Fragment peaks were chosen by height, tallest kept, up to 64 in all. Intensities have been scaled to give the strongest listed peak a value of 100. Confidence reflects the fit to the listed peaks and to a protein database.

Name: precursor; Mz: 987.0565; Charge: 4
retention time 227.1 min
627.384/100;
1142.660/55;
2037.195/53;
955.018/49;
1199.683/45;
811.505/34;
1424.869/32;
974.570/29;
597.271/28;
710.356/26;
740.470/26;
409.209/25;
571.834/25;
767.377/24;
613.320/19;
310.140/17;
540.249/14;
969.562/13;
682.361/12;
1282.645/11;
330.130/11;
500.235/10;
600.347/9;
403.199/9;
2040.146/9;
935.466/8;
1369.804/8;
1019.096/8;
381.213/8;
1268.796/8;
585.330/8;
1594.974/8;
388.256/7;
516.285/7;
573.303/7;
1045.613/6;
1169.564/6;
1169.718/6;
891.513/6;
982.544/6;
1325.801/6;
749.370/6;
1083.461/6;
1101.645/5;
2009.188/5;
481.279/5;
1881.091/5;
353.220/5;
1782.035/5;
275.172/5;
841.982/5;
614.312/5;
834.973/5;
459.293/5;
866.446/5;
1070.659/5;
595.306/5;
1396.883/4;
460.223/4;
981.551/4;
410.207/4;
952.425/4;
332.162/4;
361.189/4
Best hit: AEELGLPILGVLRSYAVVGVPPDVMGIGPAYAIPAALQK
Chance of being right: 99%
Modified residues: none
Elemental formula: C183H298N44O50S
Monoisotopic mass: 3944.1849 Da
Error: +3.0 ppm
Matched intensity: 74%
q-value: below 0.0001
Order not shown by the fragments: A1-E3, L4-G5, P7-A16, P21-I27, P34-A35, Q38-K39
Fragment matches: 275.172 -> y(2)+ | 388.256 -> y(3)+ | 459.293 -> y(4)+ | 627.384 -> y(6)+ | 740.470 -> y(7)+ | 811.505 -> y(8)+ | 974.570 -> y(9)+ | 1045.613 -> y(10)+ | 1142.660 -> y(11)+ | 571.834 -> y(11)++ | 1199.683 -> y(12)+ | 600.347 -> y(12)++ | 955.018 -> y(19)++ | 330.130 -> b(3)+ | 500.235 -> b(5)+ | 613.320 -> b(6)+ | 841.982 -> b(16)++ | 1782.035 -> b(17)+ | 891.513 -> b(17)++ | 1881.091 -> b(18)+ | 969.562 -> b(19)++ | 2037.195 -> b(20)+ | 1019.096 -> b(20)++ | 595.306 -> b(6)-H2O+ | 585.330 -> a(6)+ | 2009.188 -> a(20)+ | 982.544 -> parent-H2O++++ | 310.140 -> internal-PPD | 332.162 -> internal-PAY | 353.220 -> internal-VGVP | 403.199 -> internal-PAYA | 409.209 -> internal-VPPD | 481.279 -> internal-PAALQ | 516.285 -> internal-PAYAI | 540.249 -> internal-PPDVM | 597.271 -> internal-PPDVMG

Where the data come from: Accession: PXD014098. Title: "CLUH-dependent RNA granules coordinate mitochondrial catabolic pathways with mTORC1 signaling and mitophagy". Taxon: Mus musculus. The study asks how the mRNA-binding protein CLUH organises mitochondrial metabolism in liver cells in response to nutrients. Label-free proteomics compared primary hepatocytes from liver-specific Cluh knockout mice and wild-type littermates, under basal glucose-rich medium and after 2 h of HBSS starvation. Experimental condition: material: primary hepatocytes; genotype: liver-specific Cluh knockout. Protein digestion was performed with trypsin. The spectra come from Q Exactive, and fragmentation was by HCD.